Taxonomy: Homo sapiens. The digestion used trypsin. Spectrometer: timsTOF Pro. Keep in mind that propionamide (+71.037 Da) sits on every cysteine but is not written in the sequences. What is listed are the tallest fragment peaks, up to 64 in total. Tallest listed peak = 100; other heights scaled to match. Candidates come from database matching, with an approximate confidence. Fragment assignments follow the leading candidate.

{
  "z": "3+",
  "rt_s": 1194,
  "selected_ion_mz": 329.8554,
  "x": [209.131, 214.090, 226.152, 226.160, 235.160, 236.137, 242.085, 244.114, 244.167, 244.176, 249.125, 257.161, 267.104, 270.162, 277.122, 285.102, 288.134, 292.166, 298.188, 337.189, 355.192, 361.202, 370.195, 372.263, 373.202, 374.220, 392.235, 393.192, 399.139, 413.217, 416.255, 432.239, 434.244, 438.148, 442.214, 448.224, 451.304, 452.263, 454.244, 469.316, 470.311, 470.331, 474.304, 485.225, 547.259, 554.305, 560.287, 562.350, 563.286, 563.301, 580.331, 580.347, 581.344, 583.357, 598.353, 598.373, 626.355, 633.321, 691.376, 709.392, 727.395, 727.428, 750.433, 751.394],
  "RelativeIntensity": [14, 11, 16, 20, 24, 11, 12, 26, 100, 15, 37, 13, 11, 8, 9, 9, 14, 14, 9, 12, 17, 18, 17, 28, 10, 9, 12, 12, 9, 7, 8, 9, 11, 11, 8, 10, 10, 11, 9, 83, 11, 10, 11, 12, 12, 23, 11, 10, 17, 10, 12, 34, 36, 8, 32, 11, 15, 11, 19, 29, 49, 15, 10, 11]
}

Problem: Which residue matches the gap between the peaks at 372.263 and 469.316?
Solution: That is a gap of 97.053, so it matches proline (P) (residue mass 97.053).

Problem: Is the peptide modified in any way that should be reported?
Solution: No modifications to list.

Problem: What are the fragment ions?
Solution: y2 at 244.167; y3 at 372.263; y4 at 469.316; y4++ at 235.160; y5 at 598.353; y6 at 727.395; y4-H2O at 451.304; y5-H2O at 580.347; y6-H2O at 709.392; y6-H2O++ at 355.192

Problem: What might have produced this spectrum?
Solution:
- LFEEPKPK (prob. 99%)